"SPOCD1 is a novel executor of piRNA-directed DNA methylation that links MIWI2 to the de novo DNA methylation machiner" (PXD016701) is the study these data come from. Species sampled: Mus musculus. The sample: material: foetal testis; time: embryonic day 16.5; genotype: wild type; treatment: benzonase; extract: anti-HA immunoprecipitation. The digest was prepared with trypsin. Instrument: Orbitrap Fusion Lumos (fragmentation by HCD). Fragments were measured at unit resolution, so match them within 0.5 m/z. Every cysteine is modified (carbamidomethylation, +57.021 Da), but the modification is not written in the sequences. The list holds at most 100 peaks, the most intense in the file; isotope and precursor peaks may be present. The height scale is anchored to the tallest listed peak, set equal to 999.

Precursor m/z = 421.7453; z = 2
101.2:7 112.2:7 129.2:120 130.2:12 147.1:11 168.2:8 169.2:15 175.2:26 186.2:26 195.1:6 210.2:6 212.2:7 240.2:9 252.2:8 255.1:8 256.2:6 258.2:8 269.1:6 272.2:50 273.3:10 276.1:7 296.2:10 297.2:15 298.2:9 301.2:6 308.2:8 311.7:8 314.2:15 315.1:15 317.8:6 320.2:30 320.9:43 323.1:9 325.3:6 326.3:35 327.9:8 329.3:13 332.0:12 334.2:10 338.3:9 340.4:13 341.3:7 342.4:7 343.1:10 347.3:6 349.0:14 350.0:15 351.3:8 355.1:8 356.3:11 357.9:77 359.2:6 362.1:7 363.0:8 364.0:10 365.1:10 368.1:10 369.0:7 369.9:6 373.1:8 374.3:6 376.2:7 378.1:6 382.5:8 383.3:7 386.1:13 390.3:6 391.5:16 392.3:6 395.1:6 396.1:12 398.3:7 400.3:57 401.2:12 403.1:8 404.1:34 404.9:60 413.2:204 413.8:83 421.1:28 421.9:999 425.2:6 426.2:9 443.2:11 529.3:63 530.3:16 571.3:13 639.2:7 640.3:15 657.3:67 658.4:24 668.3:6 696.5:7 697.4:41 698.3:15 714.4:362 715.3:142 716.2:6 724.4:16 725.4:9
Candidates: {"KGQEKPR": "99%"}
Modified residues: none
Formula: C35H63N13O11
Theoretical neutral mass: 841.4770 Da
Error: -1.1 ppm
Backbone bonds with an ion: 6 of 6
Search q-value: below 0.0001
Protein's organism: Mus musculus
Measured neutral mass: 841.476 Da
Order not fixed by the main ion series: none
Peak annotations: y1 (175.2) | y2 (272.2) | y3 (400.3) | y4 (529.3) | y5 (657.3) | y6 (714.4) | y6^2 (357.9) | b2 (186.2) | b3 (314.2) | b4 (443.2) | b5 (571.3) | y2-NH3 (255.1) | y5-H2O^2 (320.2) | y6-NH3 (697.4) | b2-H2O (168.2) | b2-NH3 (169.2) | b3-H2O (296.2) | b3-NH3 (297.2) | b4-NH3 (426.2) | prec-H2O^2 (413.2) | y3 13C (401.2) | y4 13C (530.3) | y5 13C (658.4) | y6-NH3 13C (698.3) | y6 13C (715.3)